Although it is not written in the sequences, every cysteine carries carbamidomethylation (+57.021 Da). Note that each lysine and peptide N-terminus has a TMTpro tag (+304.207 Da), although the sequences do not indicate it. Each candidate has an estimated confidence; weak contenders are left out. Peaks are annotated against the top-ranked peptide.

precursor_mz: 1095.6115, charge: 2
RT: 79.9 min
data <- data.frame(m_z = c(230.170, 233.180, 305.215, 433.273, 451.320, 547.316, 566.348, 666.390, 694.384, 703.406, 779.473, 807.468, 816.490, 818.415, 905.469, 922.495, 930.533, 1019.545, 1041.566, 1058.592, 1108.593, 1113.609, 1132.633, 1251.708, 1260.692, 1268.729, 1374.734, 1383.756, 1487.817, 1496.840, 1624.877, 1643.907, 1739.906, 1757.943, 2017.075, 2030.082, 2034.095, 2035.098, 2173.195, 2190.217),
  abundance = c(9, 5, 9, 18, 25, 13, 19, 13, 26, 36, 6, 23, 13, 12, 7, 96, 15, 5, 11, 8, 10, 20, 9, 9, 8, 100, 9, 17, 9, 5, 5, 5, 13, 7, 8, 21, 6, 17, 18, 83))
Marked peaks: y1+ +K = 451.32, y2+ +D = 566.35, y3+ +H = 703.41, y4+ +L = 816.49, y5+ +N = 930.53, y6+ +Q = 1058.59, y8+ +PL = 1268.73, y9+ +D = 1383.76, y10+ +I = 1496.84, y11+ +F = 1643.91, y12+ +N = 1757.94, b1+ +Q = 433.27, b2+ +N = 547.32, b3+ +F = 694.38, b4+ +I = 807.47, b5+ +D = 922.50, b6+ +P = 1019.55, b7+ +L = 1132.63, b8+ +Q = 1260.69, b9+ +N = 1374.73, b10+ +L = 1487.82, b11+ +H = 1624.88, b12+ +D = 1739.91, y6-NH3+ = 1041.57, y8-NH3+ = 1251.71, b5-NH3+ = 905.47, a3+ = 666.39, a4+ = 779.47, prec+ = 2190.22, cleaved tag = 305.22
Best match: QNFIDPLQNLHDK
Confidence: 0.99
PTMs: only the fixed ones | Calculated monoisotopic mass: 2189.2090 Da | Explained intensity: 83% | Bonds covered: 12 of 12 | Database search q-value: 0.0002 | Protein's organism: Rattus norvegicus | Order taken from the database: none

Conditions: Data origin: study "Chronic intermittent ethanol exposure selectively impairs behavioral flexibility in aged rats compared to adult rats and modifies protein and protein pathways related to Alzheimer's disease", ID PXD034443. This one is from Rattus norvegicus. Digestion: trypsin. The peptides were measured on Q Exactive HF.